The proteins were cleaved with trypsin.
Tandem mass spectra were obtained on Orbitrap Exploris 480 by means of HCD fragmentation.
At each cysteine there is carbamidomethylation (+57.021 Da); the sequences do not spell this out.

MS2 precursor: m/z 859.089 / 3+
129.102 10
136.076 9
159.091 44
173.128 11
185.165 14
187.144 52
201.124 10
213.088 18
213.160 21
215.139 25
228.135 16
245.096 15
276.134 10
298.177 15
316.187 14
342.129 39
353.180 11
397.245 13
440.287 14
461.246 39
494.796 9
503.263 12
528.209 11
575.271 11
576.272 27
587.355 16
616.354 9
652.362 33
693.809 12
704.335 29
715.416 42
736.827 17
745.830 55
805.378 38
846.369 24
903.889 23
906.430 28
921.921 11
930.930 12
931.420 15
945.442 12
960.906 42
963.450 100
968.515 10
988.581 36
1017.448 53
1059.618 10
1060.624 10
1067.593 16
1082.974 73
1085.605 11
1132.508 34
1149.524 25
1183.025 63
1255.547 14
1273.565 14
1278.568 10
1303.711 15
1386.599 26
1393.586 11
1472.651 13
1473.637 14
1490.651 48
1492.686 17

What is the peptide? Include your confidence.
1. VIVQFQPSSVPDEWGTTQDGQTR [firm, 99%]

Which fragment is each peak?
159.091: Imm-W | 185.165: a(2) | 213.088: PD internal | 213.160: b(2) | 228.135: VQ internal | 276.134: QF internal | 342.129: PDE internal | 440.287: b(4) | 461.246: y(4) | 503.263: VQFQ internal | 528.209: PDEW internal | 575.271: y(10)²⁺ | 576.272: y(5) | 587.355: b(5) | 704.335: y(6) | 715.416: b(6) | 736.827: y(13)-H2O²⁺ | 745.830: y(13)²⁺ | 805.378: y(7) | 906.430: y(8) | 921.921: y(17)-H2O²⁺ | 930.930: y(17)²⁺ | 945.442: y(9)-H2O | 963.450: y(9) | 968.515: b(9)-H2O | 1067.593: b(10)-H2O | 1085.605: b(10) | 1132.508: y(20)²⁺ | 1149.524: y(10) | 1278.568: y(11) | 1393.586: y(12) | 1472.651: y(13)-H2O | 1473.637: y(13)-NH3 | 1490.651: y(13)

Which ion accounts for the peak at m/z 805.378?
The annotation at m/z 805.378 is y(7), which stands for the last 7 residues (TQDGQTR), charge 1+.

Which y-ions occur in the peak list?
y4, y5, y6, y7, y8, y9, y10, y11, y12, y13, y17 and y20.

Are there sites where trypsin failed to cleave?
None were missed.